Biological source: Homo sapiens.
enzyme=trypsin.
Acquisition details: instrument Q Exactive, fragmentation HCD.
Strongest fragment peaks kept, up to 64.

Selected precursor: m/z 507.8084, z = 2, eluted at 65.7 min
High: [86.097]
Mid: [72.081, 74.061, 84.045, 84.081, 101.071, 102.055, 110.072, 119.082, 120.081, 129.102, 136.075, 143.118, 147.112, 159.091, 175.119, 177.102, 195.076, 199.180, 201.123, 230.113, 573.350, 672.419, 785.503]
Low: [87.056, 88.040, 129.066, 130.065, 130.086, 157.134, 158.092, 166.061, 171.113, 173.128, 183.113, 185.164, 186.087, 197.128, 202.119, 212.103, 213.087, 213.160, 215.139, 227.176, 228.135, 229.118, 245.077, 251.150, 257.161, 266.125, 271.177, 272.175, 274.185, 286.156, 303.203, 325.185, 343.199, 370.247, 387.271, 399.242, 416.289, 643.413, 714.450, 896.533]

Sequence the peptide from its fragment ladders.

Precursor (2+) at m/z 507.8084: neutral mass 1013.602 Da.

Stepping through the y ions from the C-terminus, beginning from water plus a proton (19.018):
y1 175.119: +156.101 = R
y2 274.185: +99.066 = V
y3 387.271: +113.086 = L/I
y4 573.350: +186.079 = W
y5 672.419: +99.069 = V
y6 785.503: +113.084 = L/I
Beyond the last y ion, up to the whole peptide (MH+): 229.11 = a gap that fits Q + T (order open)

Beginning at a proton (1.007), read the b ions from the N-terminus:
b2 230.113: +229.106 = a gap that fits Q + T (order open)
b3 343.199: +113.086 = L/I

From these steps alone: {229.106}LVWLVR. L is written for L/I.

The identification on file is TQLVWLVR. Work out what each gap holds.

229.106: TQ, 229.106 by calculation
The whole peptide comes to 1013.602 Da, against 1013.602 measured.

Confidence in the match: very strong, 99%
Fragment matches:
- 72.081: V immonium
- 74.061: a(1)
- 84.045: Q-NH3 immonium
- 86.097: L/I immonium
- 101.071: Q immonium
- 158.092: y(1)-NH3
- 159.091: W immonium
- 175.119: y(1)
- 185.164: internal LV-CO
- 202.119: a(2)
- 212.103: b(2)-H2O
- 213.087: b(2)-NH3
- 213.160: internal LV
- 230.113: b(2)
- 257.161: y(2)-NH3
- 274.185: y(2)
- 286.156: internal VW
- 325.185: b(3)-H2O
- 343.199: b(3)
- 370.247: y(3)-NH3
- 387.271: y(3)
- 573.350: y(4)
- 672.419: y(5)
- 785.503: y(6)
- 896.533: y(7)-NH3